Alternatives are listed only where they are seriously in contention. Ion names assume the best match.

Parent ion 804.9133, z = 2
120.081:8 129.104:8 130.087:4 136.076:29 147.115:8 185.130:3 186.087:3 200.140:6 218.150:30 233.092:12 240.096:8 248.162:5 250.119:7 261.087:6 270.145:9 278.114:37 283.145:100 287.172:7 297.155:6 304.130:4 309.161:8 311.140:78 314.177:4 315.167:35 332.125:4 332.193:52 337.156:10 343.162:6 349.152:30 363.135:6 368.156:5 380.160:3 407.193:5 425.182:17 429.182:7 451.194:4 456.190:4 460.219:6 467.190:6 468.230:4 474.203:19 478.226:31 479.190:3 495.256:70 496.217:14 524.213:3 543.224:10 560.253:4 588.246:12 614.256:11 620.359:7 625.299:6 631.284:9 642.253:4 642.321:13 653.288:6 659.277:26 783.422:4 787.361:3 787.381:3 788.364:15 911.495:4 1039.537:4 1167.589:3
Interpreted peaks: 136.076 immonium Y, 147.115 y1, 129.104 y1-H2O, 620.359 y6, 248.162 y2, 130.087 y1-NH3, 314.177 b3, 911.495 y8, 783.422 y7, 1039.537 y9, 185.130 b2, 1167.589 y10
Assignment: LAEQQQQYTATVTK
ID confidence: probable
Runners-up: none
Mods: none; Elemental formula: C69H113N19O25; Calculated mass: 1607.8155 Da; Protein: Centrosomal protein of 72 kDa (Cep72, Q9D3R3); Residues: 487-500; Residues whose order the peaks leave open: L1-A2, T9-V12

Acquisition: Taxon: Mus musculus. Sample conditions: material: testis; genotype: pAcr-EGFP transgenic; extract: anti-GFP immunoprecipitation. Protease for the digest: trypsin. Run on TripleTOF 5600.